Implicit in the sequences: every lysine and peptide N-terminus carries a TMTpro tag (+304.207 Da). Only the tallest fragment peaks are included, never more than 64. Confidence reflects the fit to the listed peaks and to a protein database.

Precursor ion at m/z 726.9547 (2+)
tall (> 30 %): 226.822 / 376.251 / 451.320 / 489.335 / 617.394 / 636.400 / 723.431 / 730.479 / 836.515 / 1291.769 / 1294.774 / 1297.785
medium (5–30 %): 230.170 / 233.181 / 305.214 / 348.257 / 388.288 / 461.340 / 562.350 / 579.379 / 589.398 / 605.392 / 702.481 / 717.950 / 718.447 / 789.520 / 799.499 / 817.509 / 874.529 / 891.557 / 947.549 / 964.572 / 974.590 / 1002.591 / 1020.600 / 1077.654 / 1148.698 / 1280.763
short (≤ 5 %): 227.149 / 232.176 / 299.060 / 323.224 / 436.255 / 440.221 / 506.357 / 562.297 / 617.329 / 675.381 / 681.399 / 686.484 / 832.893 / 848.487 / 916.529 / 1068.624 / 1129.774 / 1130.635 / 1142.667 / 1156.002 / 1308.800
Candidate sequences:
  ALQLSGQK	0.99
Mods: only the fixed ones
Chemical formula: C52[13C]14H115N13[15N]4O18
Error: -0.6 ppm
Bond coverage: 7 of 7
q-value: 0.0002
Marked peaks: b3+ 617.39, b1+ 376.25, y4+ 723.43, b2+ 489.34, y5+ 836.52, y1+ 451.32, y3+ 636.40, b4+ 730.48, intact tag 305.21, y7+ 1077.65, b5+ 817.51, y6+ 964.57, b7+ 1002.59, precursor-NH3++ 718.45, a1+ 348.26, a3+ 589.40, a2+ 461.34, y6-NH3+ 947.55, b5-H2O+ 799.50, precursor-H2O++ 717.95, b6+ 874.53, y2+ 579.38, a4+ 702.48, y2-NH3+ 562.35, a7+ 974.59

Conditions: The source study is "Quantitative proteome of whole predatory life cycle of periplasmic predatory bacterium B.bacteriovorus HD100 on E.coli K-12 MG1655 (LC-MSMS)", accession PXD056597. Sampled organism(s): Bdellovibrio bacteriovorus HD100. The sample: strain: HD100 and K-12 MG1655; material: cell pellet; genotype: wild type; medium: Ca/HEPES buffer. Protease: trypsin. Run on Orbitrap Fusion Lumos.